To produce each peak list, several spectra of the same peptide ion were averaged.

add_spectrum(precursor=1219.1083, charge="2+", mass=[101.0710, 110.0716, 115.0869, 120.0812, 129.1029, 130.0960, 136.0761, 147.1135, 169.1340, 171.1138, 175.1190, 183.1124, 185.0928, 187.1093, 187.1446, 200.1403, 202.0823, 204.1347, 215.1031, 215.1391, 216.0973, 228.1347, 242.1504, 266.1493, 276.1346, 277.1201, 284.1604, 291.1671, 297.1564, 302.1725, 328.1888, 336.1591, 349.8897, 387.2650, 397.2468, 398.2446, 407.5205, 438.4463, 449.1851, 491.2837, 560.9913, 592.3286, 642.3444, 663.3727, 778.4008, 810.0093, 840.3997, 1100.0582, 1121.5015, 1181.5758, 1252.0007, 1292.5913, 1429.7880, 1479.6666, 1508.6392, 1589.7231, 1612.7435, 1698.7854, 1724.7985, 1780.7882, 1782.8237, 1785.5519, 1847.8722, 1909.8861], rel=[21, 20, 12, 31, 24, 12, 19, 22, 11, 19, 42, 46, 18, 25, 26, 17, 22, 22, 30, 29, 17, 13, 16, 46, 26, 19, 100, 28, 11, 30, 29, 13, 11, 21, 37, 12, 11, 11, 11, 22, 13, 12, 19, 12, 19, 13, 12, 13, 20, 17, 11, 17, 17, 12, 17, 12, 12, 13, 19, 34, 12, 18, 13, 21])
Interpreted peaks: 147.1135 is y1 | 204.1347 is y2 | 291.1671 is y3 | 491.2837 is y5 | 592.3286 is y6 | 663.3727 is y7 | 778.4008 is y8 | 1181.5758 is y11 | 215.1031 is b2 | 328.1888 is b3 | 642.3444 is b6 | 129.1029 is y1-H2O | 840.3997 is b8-H2O | 187.1093 is a2 | 284.1604 is internal-TSI-H2O | 302.1725 is internal-TSI | 101.0710 is imm Q | 120.0812 is imm F
Call: DVLSNLSELDGLFQQDATSISGK (firm)
PTMs: none; Theoretical neutral mass: 2436.2020 Da; Share of listed intensity explained: 36%

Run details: Sample: Escherichia coli. Fragmented using HCD.